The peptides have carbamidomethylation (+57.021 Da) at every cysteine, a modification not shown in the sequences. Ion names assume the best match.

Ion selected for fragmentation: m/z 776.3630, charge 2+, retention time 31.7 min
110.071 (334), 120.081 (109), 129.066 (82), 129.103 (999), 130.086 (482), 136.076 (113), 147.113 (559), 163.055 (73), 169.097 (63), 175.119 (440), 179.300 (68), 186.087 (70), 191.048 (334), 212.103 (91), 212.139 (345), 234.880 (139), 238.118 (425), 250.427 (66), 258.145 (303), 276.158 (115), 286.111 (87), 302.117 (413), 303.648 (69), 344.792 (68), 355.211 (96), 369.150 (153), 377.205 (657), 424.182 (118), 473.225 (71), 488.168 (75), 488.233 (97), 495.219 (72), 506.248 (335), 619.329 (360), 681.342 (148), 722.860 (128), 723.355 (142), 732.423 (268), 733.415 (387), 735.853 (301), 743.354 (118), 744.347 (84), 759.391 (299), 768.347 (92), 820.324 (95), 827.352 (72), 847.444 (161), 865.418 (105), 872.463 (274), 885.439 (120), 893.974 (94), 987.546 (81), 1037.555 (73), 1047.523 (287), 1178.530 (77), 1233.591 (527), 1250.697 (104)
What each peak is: 147.113 [y1 +K], 276.158 [y2 +E], 377.205 [y3 +T], 506.248 [y4 +E], 619.329 [y5 +L], 732.423 [y6 +I], 847.444 [y7 +D], 1047.523 [y9 +AE], 1233.591 [y11 +GE], 681.342 [y12++ +K], 191.048 [b1 +[+43.0058]-M[+15.9949]], 820.324 [b7], 129.103 [y1-H2O], 130.086 [y1-NH3], 258.145 [y2-H2O], 488.233 [y4-H2O], 302.117 [b2-NH3], 163.055 [a1], 473.225 [int LETE]
Ranking:
#1 [+43.0058]-M[+15.9949]KGEAEDILETEK - 0.99
Modifications: carbamylation on the N-terminus and oxidation on M1
Error: -1.3 ppm
Matched intensity: 53%
Bonds covered: 10 of 12
Taxon: Homo sapiens
Precursor neutral mass: 1550.711 Da
Stretches of unproven order: G3-E4, A5-E6

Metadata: This sample is of Homo sapiens origin. Sample conditions: material: lung tissue; clinical group: lung squamous cell carcinoma tumor; method: label-free LC-MS/MS, Q Exactive, basic reversed-phase fractionation; fraction: bRPLC fraction 09. Enzymatic digestion was performed using trypsin. Tandem mass spectra were obtained by HCD.